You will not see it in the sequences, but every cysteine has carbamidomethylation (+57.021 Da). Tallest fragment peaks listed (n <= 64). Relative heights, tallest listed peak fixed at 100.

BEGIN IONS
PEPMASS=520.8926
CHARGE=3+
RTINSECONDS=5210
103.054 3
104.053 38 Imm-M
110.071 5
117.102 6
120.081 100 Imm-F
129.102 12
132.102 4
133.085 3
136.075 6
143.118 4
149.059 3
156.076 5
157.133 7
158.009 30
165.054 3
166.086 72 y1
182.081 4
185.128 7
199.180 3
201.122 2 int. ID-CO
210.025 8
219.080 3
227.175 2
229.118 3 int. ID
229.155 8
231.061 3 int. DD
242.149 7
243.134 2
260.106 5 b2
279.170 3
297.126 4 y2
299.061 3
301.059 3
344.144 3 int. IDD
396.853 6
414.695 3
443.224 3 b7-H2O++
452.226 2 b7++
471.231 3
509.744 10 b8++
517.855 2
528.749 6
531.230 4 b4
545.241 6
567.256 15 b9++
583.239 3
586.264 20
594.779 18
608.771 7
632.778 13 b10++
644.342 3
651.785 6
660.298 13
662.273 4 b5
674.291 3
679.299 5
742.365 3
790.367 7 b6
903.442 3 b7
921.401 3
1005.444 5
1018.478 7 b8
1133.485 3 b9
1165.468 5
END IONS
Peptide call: VCDRMKIDDMMF [high]
Modifications: only the fixed ones; Formula: C64H105N17O20S4; Calculated mass: 1559.6605 Da; Precursor error: -2.9 ppm; Matched intensity: 53%; Bond coverage: 9 of 11; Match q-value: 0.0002; Species: Homo sapiens; Neutral mass: 1559.656 Da

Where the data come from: The sample originates from Homo sapiens. The sample: material: prefrontal cortex, sarkosyl-insoluble filament extract; clinical group: FTLD-TDP type C; extract: sarkosyl-insoluble, chymotrypsin digest; fraction: 4. The sample was digested using chymotrypsin. Instrument: Q Exactive Plus; fragmentation: HCD.